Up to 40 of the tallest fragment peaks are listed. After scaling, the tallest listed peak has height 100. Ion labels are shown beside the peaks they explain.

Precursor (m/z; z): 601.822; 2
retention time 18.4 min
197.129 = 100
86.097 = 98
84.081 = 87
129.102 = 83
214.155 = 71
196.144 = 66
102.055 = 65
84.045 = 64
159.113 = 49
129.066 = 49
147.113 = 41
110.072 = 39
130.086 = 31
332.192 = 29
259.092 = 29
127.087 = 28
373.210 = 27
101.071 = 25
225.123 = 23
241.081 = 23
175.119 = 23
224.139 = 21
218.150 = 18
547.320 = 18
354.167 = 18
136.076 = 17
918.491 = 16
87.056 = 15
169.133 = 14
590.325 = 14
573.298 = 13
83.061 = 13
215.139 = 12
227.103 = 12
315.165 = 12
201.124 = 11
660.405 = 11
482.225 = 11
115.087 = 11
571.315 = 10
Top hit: unassigned

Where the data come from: The proteins had been digested by trypsin. Fragmentation was done with HCD.